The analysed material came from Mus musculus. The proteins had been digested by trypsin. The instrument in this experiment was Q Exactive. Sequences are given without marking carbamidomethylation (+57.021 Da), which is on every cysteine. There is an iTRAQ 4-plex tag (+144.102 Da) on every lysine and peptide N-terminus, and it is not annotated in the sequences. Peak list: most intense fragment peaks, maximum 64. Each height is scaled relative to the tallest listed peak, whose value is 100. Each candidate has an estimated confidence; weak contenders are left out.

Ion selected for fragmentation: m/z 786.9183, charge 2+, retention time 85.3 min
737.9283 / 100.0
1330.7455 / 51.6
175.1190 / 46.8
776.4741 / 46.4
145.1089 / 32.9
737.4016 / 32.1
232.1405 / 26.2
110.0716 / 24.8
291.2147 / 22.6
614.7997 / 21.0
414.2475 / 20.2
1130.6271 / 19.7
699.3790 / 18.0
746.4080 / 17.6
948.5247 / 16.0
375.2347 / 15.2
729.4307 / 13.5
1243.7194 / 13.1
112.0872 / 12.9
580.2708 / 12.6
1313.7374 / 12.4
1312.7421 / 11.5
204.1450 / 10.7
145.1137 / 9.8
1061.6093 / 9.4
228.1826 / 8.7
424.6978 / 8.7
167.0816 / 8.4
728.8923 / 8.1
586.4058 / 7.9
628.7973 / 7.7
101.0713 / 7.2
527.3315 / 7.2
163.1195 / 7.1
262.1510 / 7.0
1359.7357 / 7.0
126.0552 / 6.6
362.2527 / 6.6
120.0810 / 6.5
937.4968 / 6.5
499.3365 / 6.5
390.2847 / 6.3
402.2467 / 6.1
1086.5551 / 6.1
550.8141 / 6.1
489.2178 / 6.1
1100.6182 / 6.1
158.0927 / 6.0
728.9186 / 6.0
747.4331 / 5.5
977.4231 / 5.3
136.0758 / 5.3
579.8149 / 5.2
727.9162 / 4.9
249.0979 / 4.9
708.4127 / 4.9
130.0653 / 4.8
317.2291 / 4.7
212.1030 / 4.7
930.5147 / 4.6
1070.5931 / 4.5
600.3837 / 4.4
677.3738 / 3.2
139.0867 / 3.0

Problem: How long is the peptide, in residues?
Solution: 11 amino acid residues.

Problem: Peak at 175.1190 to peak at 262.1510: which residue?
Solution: Difference 87.0320, in line with serine (S) (residue mass 87.0320).

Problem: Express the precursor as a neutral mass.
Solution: 1571.822 Da = 2 × (m/z − 1.00728).

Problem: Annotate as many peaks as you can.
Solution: y1 = 175.1190; y2 = 262.1510; y3 = 375.2347; y5 = 776.4741; y7 = 948.5247; y8 = 1061.6093; b1 = 232.1405; y1-NH3 = 158.0927; y7-H2O = 930.5147; y9-H3PO4 = 1130.6271; y10-H3PO4 = 1243.7194; b3-H3PO4 = 414.2475; b4-H3PO4 = 527.3315; b6-H3PO4 = 699.3790; b8-H3PO4 = 1100.6182; b8-H3PO4²⁺ = 550.8141; a1 = 204.1450; a2 = 317.2291; prec-H3PO4²⁺ = 737.9283; internal KE = 402.2467; imm(R-NH3) = 112.0872; intact tag = 145.1089

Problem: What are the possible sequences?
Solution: SLS[+79.9663]LGDKEISR
Assignment confidence: very high, 99%